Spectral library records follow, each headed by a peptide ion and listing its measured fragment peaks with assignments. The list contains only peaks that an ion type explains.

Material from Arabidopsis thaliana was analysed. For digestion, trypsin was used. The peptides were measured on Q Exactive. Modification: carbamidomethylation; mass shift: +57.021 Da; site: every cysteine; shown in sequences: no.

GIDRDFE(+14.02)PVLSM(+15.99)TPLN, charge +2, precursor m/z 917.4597
343.20 -- 0.54 <y3+>
444.25 -- 0.16 <y4+>
472.73 -- 0.06 <b8++>
522.26 -- 0.05 <b9++>
557.27 -- 0.09 <b5+>
573.27 -- 0.03 <y5-H2O+>
578.80 -- 0.05 <b10++>
613.32 -- 0.05 <b11-H2O++>
660.31 -- 0.05 <y6-H2O+>
676.35 -- 0.06 <a6+>
678.31 -- 0.04 <y6+>
687.32 -- 0.02 <b12-NH3++>
704.34 -- 0.13 <b6+>
737.36 -- 0.03 <b13-H2O++>
746.37 -- 0.03 <b13++>
773.39 -- 0.03 <y7-H2O+>
791.40 -- 0.05 <y7+>
819.40 -- 0.28 <a7+>
847.40 -- 0.80 <b7+>
969.50 -- 0.04 <y9-H2O+>
987.52 -- 0.13 <y9+>
1015.53 -- 0.36 <a9+>
1043.52 -- 0.62 <b9+>
1112.56 -- 0.08 <y10-H2O+>
1128.61 -- 0.46 <a10+>
1138.59 -- 0.05 <b10-H2O+>
1156.61 -- 1.00 <b10+>
1215.65 -- 0.05 <a11+>
1225.62 -- 0.14 <b11-H2O+>
1243.64 -- 0.35 <b11+>
1326.67 -- 0.18 <b12-CH4SO+>
1390.68 -- 0.28 <b12+>
1427.72 -- 0.46 <b13-CH4SO+>
1463.73 -- 0.60 <a13+>
1473.71 -- 0.26 <b13-H2O+>
1491.72 -- 0.86 <b13+>
Certainty: probable, 90%